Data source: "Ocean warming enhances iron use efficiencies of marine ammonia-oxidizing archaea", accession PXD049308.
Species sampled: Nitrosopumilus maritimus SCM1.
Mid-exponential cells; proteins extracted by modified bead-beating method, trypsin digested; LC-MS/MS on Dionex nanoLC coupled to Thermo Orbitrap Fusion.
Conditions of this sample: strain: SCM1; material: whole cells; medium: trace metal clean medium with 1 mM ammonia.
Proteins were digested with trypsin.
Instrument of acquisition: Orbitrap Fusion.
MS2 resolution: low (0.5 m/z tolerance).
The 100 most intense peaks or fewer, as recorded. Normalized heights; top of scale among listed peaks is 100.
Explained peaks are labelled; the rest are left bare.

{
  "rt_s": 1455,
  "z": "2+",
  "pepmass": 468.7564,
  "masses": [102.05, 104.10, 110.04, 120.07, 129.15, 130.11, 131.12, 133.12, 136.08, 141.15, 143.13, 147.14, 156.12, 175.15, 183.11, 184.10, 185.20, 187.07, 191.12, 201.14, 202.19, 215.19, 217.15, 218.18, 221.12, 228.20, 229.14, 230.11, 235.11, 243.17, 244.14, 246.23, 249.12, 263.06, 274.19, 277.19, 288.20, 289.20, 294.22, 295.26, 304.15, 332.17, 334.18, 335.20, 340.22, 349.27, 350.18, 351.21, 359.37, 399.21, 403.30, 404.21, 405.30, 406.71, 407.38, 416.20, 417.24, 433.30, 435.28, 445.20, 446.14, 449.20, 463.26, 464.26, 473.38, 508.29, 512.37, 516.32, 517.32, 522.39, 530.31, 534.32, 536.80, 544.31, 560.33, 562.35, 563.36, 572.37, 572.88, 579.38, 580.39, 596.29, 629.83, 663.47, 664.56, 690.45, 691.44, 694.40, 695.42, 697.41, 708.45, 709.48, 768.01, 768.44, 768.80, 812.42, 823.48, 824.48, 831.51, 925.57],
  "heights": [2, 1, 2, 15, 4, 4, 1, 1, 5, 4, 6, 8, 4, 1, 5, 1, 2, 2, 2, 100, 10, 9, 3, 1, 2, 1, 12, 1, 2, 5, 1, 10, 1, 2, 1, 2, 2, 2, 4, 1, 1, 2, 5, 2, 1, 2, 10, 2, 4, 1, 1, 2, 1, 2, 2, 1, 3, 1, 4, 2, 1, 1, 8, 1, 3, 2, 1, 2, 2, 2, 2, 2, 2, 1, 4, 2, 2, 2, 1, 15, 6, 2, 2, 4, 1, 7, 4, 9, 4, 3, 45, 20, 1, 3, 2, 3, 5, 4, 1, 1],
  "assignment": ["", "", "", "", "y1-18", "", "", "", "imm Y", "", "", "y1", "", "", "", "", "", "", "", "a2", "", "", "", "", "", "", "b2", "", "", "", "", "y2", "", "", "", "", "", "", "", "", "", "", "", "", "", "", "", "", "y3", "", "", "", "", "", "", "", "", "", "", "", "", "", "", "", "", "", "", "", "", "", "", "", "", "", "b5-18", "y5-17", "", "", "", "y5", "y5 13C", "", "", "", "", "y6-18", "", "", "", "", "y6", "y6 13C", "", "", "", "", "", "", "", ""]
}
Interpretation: DIEGYLVK 99%
Elemental formula: C43H69N9O14
Theoretical neutral mass: 935.4964 Da
Share of listed intensity explained: 51%
Backbone bonds with an ion: 5 of 7
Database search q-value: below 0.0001
Source protein: Transcription elongation factor Spt5 (spt5, A9A583)
Location: 82-89
Neutral mass: 935.498 Da